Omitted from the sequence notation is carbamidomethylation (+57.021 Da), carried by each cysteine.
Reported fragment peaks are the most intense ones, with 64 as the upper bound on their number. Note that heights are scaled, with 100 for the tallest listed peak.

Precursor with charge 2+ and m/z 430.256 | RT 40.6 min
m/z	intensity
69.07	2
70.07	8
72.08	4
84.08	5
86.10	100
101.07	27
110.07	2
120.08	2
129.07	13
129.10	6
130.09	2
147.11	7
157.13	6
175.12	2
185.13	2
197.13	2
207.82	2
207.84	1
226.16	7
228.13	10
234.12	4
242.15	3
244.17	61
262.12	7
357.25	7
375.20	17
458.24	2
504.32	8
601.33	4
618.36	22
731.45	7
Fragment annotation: immonium P (70.07); immonium K-17 (84.08); immonium L/I (86.10); a2 (101.07); immonium F (120.08); b2 (129.07); y1-18 (129.10); y1-17 (130.09); y1 (147.11); int AI-28 (157.13); int AI (185.13); y2-18 (226.16); int IN (228.13); int NF-28 (234.12); b3 (242.15); y2 (244.17); int NF (262.12); y3 (357.25); int INF (375.20); y4 (504.32); y5-17 (601.33); y5 (618.36); y6 (731.45)
Top candidate: GAINFLPK
Estimated confidence: 99%
Elemental formula: C41H66N10O10 | Calculated mass: 858.4963 Da | Intensity explained: 95% | Protein's organism: Amycolatopsis mediterranei

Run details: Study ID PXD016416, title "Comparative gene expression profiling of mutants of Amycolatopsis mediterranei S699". The sample derives from Amycolatopsis mediterranei S699. Sample conditions: material: cells. Cleavage enzyme: trypsin. MS/MS acquired on Q Exactive.